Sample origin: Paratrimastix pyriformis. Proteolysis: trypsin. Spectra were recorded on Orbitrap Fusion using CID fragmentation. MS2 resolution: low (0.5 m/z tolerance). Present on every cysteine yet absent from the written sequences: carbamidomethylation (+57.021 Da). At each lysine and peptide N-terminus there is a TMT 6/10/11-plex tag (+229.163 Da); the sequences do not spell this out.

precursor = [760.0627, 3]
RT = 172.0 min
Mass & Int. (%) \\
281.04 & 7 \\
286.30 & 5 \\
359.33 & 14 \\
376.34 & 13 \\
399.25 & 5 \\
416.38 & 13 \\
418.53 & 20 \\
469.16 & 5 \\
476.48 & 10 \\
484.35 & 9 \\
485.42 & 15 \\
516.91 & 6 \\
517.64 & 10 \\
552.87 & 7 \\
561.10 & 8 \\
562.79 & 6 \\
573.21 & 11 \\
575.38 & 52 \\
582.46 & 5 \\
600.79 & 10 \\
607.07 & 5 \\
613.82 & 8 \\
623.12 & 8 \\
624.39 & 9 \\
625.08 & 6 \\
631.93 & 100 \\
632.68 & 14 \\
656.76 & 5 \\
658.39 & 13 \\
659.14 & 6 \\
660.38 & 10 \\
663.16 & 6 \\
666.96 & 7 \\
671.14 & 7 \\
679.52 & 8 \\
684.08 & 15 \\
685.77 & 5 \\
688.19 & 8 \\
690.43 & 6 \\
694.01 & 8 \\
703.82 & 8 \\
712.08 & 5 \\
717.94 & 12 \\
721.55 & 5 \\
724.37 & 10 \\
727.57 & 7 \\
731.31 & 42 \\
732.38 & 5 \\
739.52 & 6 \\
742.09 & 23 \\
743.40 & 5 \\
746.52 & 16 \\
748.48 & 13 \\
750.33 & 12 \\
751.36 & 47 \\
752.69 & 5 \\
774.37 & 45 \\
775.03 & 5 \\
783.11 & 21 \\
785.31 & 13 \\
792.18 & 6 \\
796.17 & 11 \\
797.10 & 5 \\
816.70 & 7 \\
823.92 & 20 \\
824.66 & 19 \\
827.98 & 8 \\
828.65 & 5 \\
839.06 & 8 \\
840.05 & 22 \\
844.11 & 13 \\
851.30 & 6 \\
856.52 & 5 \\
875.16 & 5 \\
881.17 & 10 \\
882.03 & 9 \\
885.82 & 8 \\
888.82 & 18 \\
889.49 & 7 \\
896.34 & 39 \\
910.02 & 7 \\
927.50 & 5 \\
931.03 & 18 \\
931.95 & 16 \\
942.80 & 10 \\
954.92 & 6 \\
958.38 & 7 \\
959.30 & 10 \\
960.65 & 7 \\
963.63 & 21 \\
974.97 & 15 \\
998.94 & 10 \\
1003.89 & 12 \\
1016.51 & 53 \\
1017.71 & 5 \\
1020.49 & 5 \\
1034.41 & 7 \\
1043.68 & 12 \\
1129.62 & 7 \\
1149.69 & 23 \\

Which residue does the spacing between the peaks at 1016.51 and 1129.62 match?
The match is leucine or isoleucine (L/I): gap 113.11, residue mass 113.08.

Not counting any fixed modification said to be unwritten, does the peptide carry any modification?
No modification to report.

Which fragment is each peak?
476.48 = b2; 575.38 = b7²⁺; 631.93 = b8²⁺; 658.39 = y11²⁺; 660.38 = b9²⁺; 717.94 = b10²⁺; 731.31 = y6; 732.38 = y6 iso1; 751.36 = b4; 774.37 = b11²⁺; 823.92 = b12²⁺; 828.65 = y14²⁺; 931.03 = b14²⁺; 959.30 = y8; 963.63 = b6; 1016.51 = y9; 1017.71 = y9 iso1; 1043.68 = b16-H2O²⁺; 1129.62 = y10; 1149.69 = b7

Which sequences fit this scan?
FVFQPDWIGDIVDVQDR (0.99)